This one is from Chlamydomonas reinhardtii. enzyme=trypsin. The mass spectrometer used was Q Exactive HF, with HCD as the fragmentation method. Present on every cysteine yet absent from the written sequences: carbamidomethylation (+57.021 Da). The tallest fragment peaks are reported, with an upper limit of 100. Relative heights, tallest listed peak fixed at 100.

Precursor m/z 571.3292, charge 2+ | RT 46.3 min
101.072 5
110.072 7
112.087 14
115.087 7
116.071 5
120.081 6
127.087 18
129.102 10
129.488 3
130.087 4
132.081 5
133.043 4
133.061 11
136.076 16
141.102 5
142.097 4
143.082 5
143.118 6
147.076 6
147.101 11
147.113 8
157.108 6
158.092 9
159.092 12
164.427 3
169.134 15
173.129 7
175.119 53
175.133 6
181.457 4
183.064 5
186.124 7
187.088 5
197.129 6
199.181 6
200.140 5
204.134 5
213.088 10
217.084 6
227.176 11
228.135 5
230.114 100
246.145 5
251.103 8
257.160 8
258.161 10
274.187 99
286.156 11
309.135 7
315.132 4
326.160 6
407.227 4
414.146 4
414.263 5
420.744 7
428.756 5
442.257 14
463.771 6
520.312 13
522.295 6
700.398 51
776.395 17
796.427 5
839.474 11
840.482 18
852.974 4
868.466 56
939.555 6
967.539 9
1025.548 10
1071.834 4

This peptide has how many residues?
Length: 9 residues.

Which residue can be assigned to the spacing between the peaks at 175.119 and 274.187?
The residue matching the gap of 99.068 is valine (V), residue mass 99.068.

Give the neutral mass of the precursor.
The m/z less the proton mass (1.00728), all multiplied by 2, is 1140.644 Da.

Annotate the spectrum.
y2 at 274.187, b7 at 868.466, y1 at 175.119, y6 at 700.398, b3 at 442.257, immonium R-NH3 at 112.087, immonium W at 159.092, y7-NH3 at 839.474, b2 at 286.156, y8-NH3 at 1025.548, a2 at 258.161, y1-NH3 at 158.092, b8 at 967.539, y2-NH3 at 257.160, y1-H2O at 157.108, y7++ at 428.756, a3 at 414.263

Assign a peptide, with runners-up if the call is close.
VWRPTVEVR, probability 0.90

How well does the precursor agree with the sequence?
The deviation from the calculated m/z of 571.3275 is +3.0 ppm.

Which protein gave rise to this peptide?
NACHT domain-containing protein (CHLRE_17g723450v5, A0A2K3CQG1), residues 1779 to 1787.

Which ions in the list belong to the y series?
y1, y2, y6 and y7.